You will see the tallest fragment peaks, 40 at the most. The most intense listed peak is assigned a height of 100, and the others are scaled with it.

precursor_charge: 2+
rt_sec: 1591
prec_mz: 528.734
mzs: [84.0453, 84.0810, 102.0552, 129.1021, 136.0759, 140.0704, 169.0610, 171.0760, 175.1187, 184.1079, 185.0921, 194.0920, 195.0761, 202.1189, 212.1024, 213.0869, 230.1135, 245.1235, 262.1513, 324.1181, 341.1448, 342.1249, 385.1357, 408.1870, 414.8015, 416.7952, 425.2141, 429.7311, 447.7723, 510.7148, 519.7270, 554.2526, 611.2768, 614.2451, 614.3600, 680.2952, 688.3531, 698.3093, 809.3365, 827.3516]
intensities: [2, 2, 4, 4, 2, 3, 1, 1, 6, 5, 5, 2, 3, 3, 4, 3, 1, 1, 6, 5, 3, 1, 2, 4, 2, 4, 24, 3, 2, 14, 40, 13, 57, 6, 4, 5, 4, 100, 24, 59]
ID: QTESGEYSR
Assignment confidence: 99%
Modified residues: none
Formula: C42H65N13O19
Intensity explained: 85%
Neutral mass: 1055.453 Da
Cleavage: one end was not made by the enzyme
Residues whose order the peaks leave open: Q1-T2
Fragment assignments:
m/z 84.0453: immonium E-18
m/z 102.0552: immonium E
m/z 136.0759: immonium Y
m/z 175.1187: y1
m/z 202.1189: a2
m/z 212.1024: b2-18
m/z 213.0869: b2-17
m/z 230.1135: b2
m/z 245.1235: y2-17
m/z 262.1513: y2
m/z 341.1448: b3-18
m/z 342.1249: b3-17
m/z 408.1870: y3-17
m/z 425.2141: y3
m/z 519.7270: p-18(2+)
m/z 554.2526: y4
m/z 611.2768: y5
m/z 614.2451: b6-18
m/z 680.2952: y6-18
m/z 698.3093: y6
m/z 809.3365: y7-18
m/z 827.3516: y7

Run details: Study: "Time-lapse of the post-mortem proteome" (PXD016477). Species sampled: Mus musculus. Cleavage enzyme: trypsin. Note that the instrument was Q Exactive.